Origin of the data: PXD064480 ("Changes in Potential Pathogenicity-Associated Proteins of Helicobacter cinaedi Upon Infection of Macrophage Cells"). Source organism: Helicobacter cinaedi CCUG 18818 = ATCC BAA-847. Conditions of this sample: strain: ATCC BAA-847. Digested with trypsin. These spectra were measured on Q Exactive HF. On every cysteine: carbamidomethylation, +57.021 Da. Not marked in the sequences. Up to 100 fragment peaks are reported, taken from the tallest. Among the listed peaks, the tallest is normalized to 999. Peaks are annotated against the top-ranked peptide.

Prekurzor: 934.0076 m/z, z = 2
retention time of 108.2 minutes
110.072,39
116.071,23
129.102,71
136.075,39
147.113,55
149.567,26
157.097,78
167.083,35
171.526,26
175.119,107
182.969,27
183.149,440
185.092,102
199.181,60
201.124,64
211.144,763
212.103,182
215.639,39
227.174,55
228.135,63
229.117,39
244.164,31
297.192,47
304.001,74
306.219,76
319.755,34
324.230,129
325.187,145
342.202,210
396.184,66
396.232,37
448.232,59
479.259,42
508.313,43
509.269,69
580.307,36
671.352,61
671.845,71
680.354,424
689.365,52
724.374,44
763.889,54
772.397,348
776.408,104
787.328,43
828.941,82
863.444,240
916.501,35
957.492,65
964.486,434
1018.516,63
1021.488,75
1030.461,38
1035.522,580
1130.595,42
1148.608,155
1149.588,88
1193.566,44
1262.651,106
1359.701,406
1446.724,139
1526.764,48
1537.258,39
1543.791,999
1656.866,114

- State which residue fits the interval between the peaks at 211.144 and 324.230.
  The spacing comes out at 113.086. That corresponds to leucine or isoleucine (L/I), residue mass 113.084.

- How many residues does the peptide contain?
  The peptide has 17 residues.

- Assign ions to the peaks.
  m/z 157.097: PS-28 internal
m/z 167.083: PS-18 internal
m/z 175.119: y1
m/z 183.149: a2
m/z 185.092: PS internal
m/z 211.144: b2
m/z 212.103: PN internal
m/z 228.135: NI internal
m/z 306.219: b3-18
m/z 324.230: b3
m/z 325.187: PNI internal
m/z 448.232: y3
m/z 508.313: b5
m/z 509.269: PSPNI internal
m/z 580.307: PSPNIA internal
m/z 671.352: y12-18^2+
m/z 671.845: y12-17^2+
m/z 680.354: y12^2+
m/z 763.889: y14-17^2+
m/z 772.397: y14^2+
m/z 776.408: y6
m/z 828.941: y15^2+
m/z 863.444: y7
m/z 964.486: y8
m/z 1035.522: y9
m/z 1130.595: y10-18
m/z 1148.608: y10
m/z 1262.651: y11
m/z 1359.701: y12
m/z 1446.724: y13
m/z 1526.764: y14-17
m/z 1543.791: y14
m/z 1656.866: y15

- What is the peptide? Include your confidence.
  #1 IPIPSPNIATSSQLCIR	99%

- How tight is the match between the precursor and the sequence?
  We calculate m/z 934.0089, so the error is -1.4 ppm.